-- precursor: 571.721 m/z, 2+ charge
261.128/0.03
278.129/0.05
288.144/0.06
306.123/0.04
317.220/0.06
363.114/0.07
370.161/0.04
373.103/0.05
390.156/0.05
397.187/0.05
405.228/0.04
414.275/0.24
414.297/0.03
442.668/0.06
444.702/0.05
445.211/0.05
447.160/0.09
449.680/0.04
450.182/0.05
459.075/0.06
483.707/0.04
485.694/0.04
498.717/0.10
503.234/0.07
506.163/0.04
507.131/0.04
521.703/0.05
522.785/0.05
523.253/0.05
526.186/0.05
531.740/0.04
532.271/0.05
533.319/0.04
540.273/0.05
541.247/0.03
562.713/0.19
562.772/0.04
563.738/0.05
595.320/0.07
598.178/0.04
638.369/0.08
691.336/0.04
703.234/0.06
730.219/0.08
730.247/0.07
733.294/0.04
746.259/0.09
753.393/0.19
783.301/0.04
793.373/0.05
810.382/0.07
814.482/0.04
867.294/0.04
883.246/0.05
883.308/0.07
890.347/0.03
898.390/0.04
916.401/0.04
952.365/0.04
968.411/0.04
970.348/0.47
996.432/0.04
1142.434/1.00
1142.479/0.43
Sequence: TASHY(+79.97)Y(+79.97)IK, probability 0.99
Modifications: phosphorylation on Y5 and phosphorylation on Y6 | Calculated monoisotopic mass: 1141.4246 Da | Intensity explained: 36% | Bonds covered: 5 of 7 | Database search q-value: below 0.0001 | Source protein: Activating signal cointegrator 1 complex subunit 3 (ASCC3, Q8N3C0) | Protein positions: 984-991 | Species: Homo sapiens | Residues the ladder does not order: T1-A2, I7-K8
Peak assignments: b4 (397.187); y3 (503.234); precursor-H2O^2 (562.713); y4 (746.259); b6 (883.246); y5 (883.308); y6 (970.348); precursor (1142.434)

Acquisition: The sample originates from Homo sapiens. The protease used was trypsin.